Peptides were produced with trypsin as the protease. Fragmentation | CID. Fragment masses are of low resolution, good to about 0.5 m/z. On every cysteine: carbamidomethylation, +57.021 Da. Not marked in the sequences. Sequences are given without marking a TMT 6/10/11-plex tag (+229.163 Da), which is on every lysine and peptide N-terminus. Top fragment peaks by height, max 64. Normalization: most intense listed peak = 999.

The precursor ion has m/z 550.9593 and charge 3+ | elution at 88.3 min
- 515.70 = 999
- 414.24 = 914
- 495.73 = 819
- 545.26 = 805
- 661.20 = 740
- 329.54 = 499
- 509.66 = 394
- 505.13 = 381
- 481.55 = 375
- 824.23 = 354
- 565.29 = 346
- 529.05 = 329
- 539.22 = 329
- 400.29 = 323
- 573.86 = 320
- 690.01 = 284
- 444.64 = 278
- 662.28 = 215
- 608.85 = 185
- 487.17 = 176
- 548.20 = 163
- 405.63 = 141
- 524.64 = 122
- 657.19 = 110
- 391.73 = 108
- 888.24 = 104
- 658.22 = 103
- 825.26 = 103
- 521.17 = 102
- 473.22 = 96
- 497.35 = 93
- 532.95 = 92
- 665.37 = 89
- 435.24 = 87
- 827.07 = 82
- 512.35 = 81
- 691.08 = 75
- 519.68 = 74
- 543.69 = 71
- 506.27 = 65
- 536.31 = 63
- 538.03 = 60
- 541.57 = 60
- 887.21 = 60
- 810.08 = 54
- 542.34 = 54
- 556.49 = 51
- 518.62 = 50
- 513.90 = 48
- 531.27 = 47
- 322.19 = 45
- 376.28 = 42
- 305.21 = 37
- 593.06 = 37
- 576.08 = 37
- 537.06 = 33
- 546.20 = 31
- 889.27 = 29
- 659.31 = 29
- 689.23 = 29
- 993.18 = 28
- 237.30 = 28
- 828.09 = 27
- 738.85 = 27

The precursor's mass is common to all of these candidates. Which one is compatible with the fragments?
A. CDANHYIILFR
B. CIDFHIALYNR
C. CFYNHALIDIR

Candidate A, CDANHYIILFR.

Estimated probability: 99%
Assignments:
- 405.63: b5-NH3²⁺ or b5-H2O²⁺
- 414.24: b5²⁺
- 435.24: y3
- 481.55: y7²⁺
- 495.73: b6²⁺
- 505.13: b2
- 506.27: b2 M+1
- 538.03: y8²⁺
- 548.20: y4
- 573.86: y9²⁺
- 576.08: b3
- 608.85: b8²⁺
- 661.20: y5
- 662.28: y5 M+1
- 665.37: b9²⁺
- 690.01: b4
- 691.08: b4 M+1
- 738.85: b10²⁺
- 824.23: y6
- 825.26: y6 M+1
- 827.07: b5
- 828.09: b5 M+1